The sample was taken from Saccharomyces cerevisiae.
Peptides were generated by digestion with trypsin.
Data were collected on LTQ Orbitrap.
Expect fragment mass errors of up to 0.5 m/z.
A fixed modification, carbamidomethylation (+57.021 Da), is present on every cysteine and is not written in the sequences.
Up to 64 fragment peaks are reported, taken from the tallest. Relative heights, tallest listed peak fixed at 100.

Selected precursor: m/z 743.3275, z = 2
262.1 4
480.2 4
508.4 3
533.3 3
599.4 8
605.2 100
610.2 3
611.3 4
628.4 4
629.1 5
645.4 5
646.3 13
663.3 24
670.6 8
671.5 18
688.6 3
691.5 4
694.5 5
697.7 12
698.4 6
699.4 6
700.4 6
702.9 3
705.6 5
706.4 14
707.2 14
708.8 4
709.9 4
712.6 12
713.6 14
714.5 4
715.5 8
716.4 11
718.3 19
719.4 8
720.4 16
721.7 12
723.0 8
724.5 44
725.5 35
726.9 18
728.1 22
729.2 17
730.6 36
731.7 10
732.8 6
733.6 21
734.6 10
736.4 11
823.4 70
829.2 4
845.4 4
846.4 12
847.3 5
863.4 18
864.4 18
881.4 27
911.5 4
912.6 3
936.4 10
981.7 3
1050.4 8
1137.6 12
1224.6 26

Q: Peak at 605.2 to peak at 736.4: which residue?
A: The observed gap, 131.2, agrees with the residue mass of methionine (M), 131.0.

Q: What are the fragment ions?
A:
- 262.1: b2
- 508.4: y4
- 533.3: b5-NH3
- 605.2: y5
- 645.4: b6-H2O
- 646.3: b6-NH3
- 663.3: b6
- 718.3: y6-H2O
- 736.4: y6
- 823.4: y7
- 863.4: b8-H2O
- 881.4: b8
- 936.4: y8
- 1050.4: y9
- 1137.6: y10
- 1224.6: y11

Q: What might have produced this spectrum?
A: NFSSNISMPSMDR
Reliability: very strong, 99%
Not ruled out: nothing close

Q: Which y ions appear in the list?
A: y4, y5, y6, y7, y8, y9, y10 and y11.

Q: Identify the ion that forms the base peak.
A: Identity of m/z 605.2: y5 - the last 5 residues (PSMDR), charge 1+.

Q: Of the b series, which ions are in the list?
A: b2, b6 and b8.